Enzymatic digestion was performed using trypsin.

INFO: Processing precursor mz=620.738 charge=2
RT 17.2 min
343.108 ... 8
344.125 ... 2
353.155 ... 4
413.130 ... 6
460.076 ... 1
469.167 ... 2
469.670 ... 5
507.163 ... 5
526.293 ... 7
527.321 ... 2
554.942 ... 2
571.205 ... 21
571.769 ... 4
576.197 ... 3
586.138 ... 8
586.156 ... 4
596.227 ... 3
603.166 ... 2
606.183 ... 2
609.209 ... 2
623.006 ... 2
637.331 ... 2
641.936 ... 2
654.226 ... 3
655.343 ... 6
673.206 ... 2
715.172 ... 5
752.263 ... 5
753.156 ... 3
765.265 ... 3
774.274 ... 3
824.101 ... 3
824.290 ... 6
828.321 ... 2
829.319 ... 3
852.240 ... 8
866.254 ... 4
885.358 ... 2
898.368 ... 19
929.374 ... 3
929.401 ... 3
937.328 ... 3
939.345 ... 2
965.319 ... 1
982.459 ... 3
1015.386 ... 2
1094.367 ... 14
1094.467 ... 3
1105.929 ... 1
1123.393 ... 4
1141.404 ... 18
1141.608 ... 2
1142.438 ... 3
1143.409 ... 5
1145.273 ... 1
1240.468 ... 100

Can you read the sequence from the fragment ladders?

With a charge of 2+, the precursor at m/z 620.738 amounts to 1239.461 Da as a neutral molecule.

y ions, from the C-terminus, starting at water plus a proton (19.018):
y(n) 655.343: +636.325 = an unassigned stretch
y(n) 898.368: +243.025 = Y(+79.97)
y(n) 1141.404: +243.036 = Y(+79.97)
Step from the final y ion to the whole peptide (MH+): 99.06 = V

Series: b; read from: N-terminus; start: a proton (1.007):
b(n) 343.108: +342.101 = an unassigned stretch
b(n) 586.138: +243.030 = Y(+79.97)
b(n) 852.240: +266.102 = a gap, perhaps E + H
b(n) 965.319: +113.079 = L/I
b(n) 1094.367: +129.048 = E
Beyond the last b ion, up to the whole peptide (MH+, less water): 128.09 = K

Partial sequence: VY[Phospho]Y[Phospho][266.102]LEK. L stands for leucine or isoleucine, which have the same mass.

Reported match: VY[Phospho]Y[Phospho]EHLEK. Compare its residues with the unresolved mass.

The gap of 266.102 is EH, calculated 266.102.
Whole peptide: calculated 1239.461 Da, measured 1239.461.

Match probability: 0.99
Fragment matches: b(2) (343.108), y(7)^2 (571.205), b(3) (586.138), y(5)-H2O (637.331), y(5) (655.343), b(5) (852.240), y(6) (898.368), a(6) (937.328), b(6) (965.319), b(7) (1094.367), y(7)-H2O (1123.393), y(7) (1141.404), prec (1240.468)